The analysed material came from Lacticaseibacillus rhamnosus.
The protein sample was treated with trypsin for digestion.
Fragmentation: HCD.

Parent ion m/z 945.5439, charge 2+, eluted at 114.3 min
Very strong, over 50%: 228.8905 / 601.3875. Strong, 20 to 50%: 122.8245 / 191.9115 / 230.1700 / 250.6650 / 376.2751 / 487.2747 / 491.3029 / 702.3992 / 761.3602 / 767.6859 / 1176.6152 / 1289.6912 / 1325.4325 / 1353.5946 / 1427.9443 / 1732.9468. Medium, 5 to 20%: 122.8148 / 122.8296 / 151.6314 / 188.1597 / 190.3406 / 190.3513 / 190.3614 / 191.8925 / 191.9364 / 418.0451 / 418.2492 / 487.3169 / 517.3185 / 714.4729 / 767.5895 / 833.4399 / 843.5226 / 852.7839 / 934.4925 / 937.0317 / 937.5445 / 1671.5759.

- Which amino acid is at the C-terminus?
  Lysine, symbol K.

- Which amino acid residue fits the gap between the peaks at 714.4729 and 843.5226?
  The gap amounts to 129.0497; the matching residue is glutamate (E) at residue mass 129.0426.

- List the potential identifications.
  {"[+229.1629]-STVGQMTLEIPAGK[+229.1629]": "99%"}

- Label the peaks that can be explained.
  y4+ at 601.3875; b10+ at 1289.6912; b9+ at 1176.6152; intact tag at 230.1700; b5+ at 702.3992; y1+ at 376.2751; b2+ at 418.2492; b6+ at 833.4399; b7+ at 934.4925; y5+ at 714.4729; y6+ at 843.5226; b3+ at 517.3185; p-NH3++ at 937.0317